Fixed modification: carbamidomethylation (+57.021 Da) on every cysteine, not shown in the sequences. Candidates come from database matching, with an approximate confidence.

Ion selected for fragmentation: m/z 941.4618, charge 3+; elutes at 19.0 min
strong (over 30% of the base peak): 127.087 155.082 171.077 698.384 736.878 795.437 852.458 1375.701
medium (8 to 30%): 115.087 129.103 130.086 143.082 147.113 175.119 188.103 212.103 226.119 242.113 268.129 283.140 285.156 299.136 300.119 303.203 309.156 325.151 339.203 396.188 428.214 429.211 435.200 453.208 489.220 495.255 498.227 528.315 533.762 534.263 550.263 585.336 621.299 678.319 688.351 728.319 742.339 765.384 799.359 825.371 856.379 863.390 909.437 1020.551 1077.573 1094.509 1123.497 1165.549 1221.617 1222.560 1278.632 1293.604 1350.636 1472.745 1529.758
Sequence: GAP(ox)GEKGEGGPP(ox)GVAGPPGGSGPAGPP(ox)GPQGVK
Probability: 0.70
Neutral mass: 2821.364 Da
Fragment annotation: 736.878: y17^2+, 795.437: y8, 155.082: internal GP, 127.087: internal GP-CO, 852.458: y9, 1375.701: y16, 698.384: y7, 171.077: internal P(ox)G, 1020.551: y11, 688.351: y16^2+, 147.113: y1, 856.379: b10, 1350.636: b16, 396.188: internal P(ox)GPQ, 1222.560: b14, 226.119: internal PQ, 1077.573: y12, 268.129: internal GPP(ox), 129.103: y1-H2O, 309.156: internal GPPG, 585.336: y6, 300.119: internal P(ox)GE, 1293.604: b15, 528.315: y5, 303.203: y3, 1123.497: b13, 242.113: b3, 453.208: internal P(ox)GPQG, 130.086: y1-NH3, 212.103: internal GGP, 1472.745: y17, 283.140: internal GPQ, 1278.632: y15, 1529.758: y18, 143.082: internal P(ox)G-CO, 428.214: internal P(ox)GEK, 1221.617: y14, 742.339: b8, 325.151: internal GGPP(ox), 285.156: internal QGV, 550.263: internal PP(ox)GPQG, 495.255: internal PP(ox)GVAG, 299.136: b4, 799.359: b9, 765.384: y18^2+

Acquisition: The origin of the sample is Homo sapiens. Sample details: material: anterior tibialis tendon; extract: fascicle (laser capture). Proteolytic enzyme: trypsin. What were the spectra measured on? Q Exactive.